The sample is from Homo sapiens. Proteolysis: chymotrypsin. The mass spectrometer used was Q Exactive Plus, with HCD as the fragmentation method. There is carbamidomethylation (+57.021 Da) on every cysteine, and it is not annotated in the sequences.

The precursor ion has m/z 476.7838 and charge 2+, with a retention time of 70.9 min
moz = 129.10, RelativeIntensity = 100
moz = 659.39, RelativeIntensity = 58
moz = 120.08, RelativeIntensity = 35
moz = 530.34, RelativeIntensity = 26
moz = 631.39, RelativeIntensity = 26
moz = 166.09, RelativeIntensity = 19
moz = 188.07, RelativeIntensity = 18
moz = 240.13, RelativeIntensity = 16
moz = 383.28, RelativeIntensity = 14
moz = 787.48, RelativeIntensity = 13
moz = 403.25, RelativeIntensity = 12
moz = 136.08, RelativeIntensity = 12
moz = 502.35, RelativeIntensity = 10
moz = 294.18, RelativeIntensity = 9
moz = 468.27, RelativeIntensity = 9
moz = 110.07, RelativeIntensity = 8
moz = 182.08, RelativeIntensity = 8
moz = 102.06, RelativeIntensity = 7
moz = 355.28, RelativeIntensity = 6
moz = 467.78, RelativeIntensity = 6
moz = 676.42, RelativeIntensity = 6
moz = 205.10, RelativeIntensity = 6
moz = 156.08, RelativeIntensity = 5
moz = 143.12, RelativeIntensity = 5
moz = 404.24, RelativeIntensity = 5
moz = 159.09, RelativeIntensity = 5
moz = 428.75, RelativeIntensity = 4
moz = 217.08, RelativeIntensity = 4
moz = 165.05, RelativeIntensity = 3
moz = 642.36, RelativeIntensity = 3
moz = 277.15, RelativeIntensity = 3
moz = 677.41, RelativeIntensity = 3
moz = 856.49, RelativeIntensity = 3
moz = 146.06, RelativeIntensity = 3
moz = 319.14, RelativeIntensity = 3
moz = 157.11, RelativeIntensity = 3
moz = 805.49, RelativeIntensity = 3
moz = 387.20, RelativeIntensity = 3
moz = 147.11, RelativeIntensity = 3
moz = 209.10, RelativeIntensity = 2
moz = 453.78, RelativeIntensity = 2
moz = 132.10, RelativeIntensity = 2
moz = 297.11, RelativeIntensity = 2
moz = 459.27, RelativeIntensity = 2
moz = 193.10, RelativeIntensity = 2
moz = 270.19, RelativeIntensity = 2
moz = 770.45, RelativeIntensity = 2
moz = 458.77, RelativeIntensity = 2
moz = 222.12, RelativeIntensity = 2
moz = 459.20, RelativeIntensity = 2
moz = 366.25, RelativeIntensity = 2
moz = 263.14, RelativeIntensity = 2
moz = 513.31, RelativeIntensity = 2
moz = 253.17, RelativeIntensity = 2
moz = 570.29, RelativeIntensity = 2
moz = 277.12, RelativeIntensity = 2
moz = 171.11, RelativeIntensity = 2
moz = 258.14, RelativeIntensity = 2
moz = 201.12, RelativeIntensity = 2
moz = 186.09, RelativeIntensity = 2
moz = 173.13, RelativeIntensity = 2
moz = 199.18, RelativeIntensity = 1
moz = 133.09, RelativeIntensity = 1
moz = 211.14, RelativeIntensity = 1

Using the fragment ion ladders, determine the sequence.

The neutral mass of the precursor (m/z 476.7838, 2+) is 951.553 Da.

y series, read from the C-terminus, starting from water plus a proton (19.018):
y1 166.09: +147.07 = F
y2 294.18: +128.09 = K
y4 570.29: +276.11 = perhaps E + F (order unknown)
From the last y ion to the whole peptide (MH+): 382.27 = unidentified residues

Stepping through the b ions from the N-terminus, beginning from a proton (1.007):
b2 270.19: +269.18 = perhaps L/I + R (order unknown)
b3 383.28: +113.09 = L/I
b4 530.34: +147.06 = F
b5 659.39: +129.05 = E
b6 787.48: +128.09 = K
Remaining mass between the last b ion and MH+ - H2O: 147.07 = F

Sequence with mass gaps: [269.18 Da]LFEKF. Read L as L or I.

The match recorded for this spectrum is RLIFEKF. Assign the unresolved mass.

RL weighs 269.185, for the gap of 269.18.
Whole peptide: calculated 951.554 Da, measured 951.553.

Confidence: almost certain
Peak annotations: 659.39 (b5+), 120.08 (imm(F)), 530.34 (b4+), 631.39 (a5+), 166.09 (y1+), 240.13 (int. EK-H2O), 383.28 (b3+), 787.48 (b6+), 502.35 (a4+), 294.18 (y2+), 468.27 (precursor-NH3++), 102.06 (imm(E)), 355.28 (a3+), 467.78 (precursor-H2O++), 642.36 (b5-NH3+), 277.15 (y2-NH3+), 270.19 (b2+), 366.25 (b3-NH3+), 513.31 (b4-NH3+), 253.17 (b2-NH3+), 570.29 (y4+), 277.12 (int. FE), 258.14 (int. EK)